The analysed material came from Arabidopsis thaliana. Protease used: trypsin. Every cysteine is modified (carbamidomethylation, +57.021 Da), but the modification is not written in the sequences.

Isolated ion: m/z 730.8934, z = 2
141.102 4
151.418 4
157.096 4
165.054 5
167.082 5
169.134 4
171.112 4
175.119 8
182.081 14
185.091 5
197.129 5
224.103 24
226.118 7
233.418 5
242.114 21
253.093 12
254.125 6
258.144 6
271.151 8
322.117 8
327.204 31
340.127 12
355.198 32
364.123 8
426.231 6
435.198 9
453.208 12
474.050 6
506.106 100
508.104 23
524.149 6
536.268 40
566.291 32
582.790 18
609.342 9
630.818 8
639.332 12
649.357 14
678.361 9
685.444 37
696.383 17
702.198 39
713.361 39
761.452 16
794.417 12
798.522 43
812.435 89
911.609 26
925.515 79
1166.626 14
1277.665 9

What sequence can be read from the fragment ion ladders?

The precursor at m/z 730.8934, charge 2+, has a neutral mass of 1459.772 Da.

y series | from C-terminus | start H2O + H+ (19.018):
y1 182.081: +163.063 = Y
y? 536.268: +354.187 = an unread stretch
y? 649.357: +113.089 = L/I
Delta (MH+ - last y): 811.42 = an unread stretch

b ions, from the N-terminus, starting at a proton (1.007):
b2 253.093: +252.086 = maybe D + H; order not shown
b3 340.127: +87.034 = S
b4 453.208: +113.081 = L/I
b5 566.291: +113.083 = L/I
b6 713.361: +147.070 = F
b7 812.435: +99.074 = V
b8 925.515: +113.080 = L/I
b? 1166.626: +241.111 = an unread stretch
Spacing between the final b ion and MH+ minus water: 276.14 = maybe L/I + Y; order not shown

The complement of y 182.081 lies 113.08 from b 1166.626: L/I

So far the sequence reads [252.086]SLLFVL[241.111]LY, with masses in place of the unread parts. L = Leu or Ile.

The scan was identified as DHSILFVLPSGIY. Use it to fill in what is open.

- DH: calculated 252.086, observed 252.086
- PSG: calculated 241.106, observed 241.111
Whole peptide: calculated 1459.771 Da, measured 1459.772.

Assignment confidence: very strong
Labelled peaks:
182.081 → y1
224.103 → internal PSG-H2O
242.114 → internal PSG
253.093 → b2
258.144 → internal SGI
322.117 → b3-H2O
340.127 → b3
355.198 → internal LPSG
435.198 → b4-H2O
453.208 → b4
536.268 → y5
566.291 → b5
649.357 → y6
713.361 → b6
794.417 → b7-H2O
812.435 → b7
925.515 → b8
1166.626 → b11